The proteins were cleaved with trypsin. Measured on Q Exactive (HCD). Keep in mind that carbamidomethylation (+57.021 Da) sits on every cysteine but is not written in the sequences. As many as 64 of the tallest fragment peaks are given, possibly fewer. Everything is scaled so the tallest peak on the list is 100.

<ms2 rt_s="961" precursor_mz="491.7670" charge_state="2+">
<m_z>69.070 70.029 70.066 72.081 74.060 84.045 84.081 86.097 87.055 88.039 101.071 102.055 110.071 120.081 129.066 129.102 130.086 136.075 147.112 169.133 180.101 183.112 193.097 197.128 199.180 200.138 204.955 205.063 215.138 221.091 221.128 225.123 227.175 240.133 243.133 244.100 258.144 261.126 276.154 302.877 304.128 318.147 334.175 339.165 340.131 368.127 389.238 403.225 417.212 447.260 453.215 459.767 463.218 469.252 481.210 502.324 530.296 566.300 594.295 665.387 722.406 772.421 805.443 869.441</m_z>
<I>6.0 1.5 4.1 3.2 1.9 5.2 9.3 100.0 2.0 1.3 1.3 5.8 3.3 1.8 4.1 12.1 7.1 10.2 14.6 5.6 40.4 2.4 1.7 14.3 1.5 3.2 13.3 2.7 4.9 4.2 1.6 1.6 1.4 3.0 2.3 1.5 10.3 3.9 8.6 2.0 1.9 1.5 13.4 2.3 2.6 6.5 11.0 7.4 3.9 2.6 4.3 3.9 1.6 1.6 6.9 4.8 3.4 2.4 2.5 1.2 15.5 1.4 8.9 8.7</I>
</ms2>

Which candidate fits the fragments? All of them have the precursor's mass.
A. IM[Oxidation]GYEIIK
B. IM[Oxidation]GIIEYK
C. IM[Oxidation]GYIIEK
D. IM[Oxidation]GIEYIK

(C)
b and y ion matches: 8 for A, 6 for B, 11 for C and 6 for D.

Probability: 99%
Matched peaks: 84.045 E-H2O immonium; 84.081 K-NH3 immonium; 86.097 L/I immonium; 102.055 E immonium; 129.102 y1-H2O; 130.086 y1-NH3; 136.075 Y immonium; 147.112 y1; 193.097 GY-CO internal; 197.128 b2-CH4SO; 199.180 II-CO internal; 205.063 M[Oxidation]G internal; 215.138 IE-CO internal; 221.091 GY internal; 225.123 IE-H2O internal; 227.175 II internal; 243.133 IE internal; 258.144 y2-H2O; 261.126 b2; 276.154 y2; 318.147 b3; 334.175 GYI internal; 368.127 M[Oxidation]GY internal; 389.238 y3; 417.212 b4-CH4SO; 447.260 GYII internal; 453.215 a4; 459.767 precursor-CH4SO²⁺; 481.210 b4; 502.324 y4; 530.296 b5-CH4SO; 566.300 a5; 594.295 b5; 665.387 y5; 722.406 y6; 772.421 b7-CH4SO; 805.443 y7-CH4SO; 869.441 y7